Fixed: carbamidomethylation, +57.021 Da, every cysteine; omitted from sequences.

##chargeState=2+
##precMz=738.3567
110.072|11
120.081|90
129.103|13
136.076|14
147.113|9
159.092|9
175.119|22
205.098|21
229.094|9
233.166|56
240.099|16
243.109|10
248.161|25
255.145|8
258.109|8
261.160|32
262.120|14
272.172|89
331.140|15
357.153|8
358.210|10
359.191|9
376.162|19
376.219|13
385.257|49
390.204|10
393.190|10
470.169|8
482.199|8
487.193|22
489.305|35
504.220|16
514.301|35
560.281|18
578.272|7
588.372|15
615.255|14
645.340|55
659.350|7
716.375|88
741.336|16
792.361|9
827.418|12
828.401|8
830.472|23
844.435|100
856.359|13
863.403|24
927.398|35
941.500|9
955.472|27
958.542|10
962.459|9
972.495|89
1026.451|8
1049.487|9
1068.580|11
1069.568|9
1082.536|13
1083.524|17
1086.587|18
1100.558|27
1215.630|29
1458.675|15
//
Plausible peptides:
#1 FGGNQQQAMELPR (secure)
Formula: C62H98N20O20S
Monoisotopic mass: 1474.6987 Da
Mass error: +0.1 ppm
Intensity explained: 58%
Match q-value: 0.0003
Taxon: Enterobacter cloacae
Measured neutral mass: 1474.699 Da
Stretches of unproven order: F1-G2
Peak annotations:
mz,ion
120.081,imm. F
175.119,y1
205.098,b2
229.094,internal GGN
243.109,internal NQ
255.145,y2-NH3
262.120,b3
272.172,y2
357.153,internal GGNQ
376.162,b4
385.257,y3
487.193,b5-NH3
504.220,b5
514.301,y4
615.255,b6-NH3
645.340,y5
716.375,y6
844.435,y7
955.472,y8-NH3
972.495,y8
1082.536,y9-H2O
1083.524,y9-NH3
1100.558,y9

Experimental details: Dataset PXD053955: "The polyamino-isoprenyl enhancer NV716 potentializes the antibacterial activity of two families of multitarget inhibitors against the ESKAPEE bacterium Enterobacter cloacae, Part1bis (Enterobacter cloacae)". The sample was taken from Enterobacter cloacae. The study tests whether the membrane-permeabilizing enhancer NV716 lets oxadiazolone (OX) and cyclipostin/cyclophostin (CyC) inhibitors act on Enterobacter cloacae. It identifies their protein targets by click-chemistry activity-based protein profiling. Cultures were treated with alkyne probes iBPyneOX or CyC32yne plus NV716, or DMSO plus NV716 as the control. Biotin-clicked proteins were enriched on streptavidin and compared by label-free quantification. Experimental condition: strain: ATCC 23355; material: cell lysate; extract: streptavidin enrichment of click-labelled proteins. Enzymatic digestion was performed using trypsin. MS used: Q Exactive Plus. Fragment m/z values are singly charged equivalents where a charge could be assigned, and as recorded otherwise.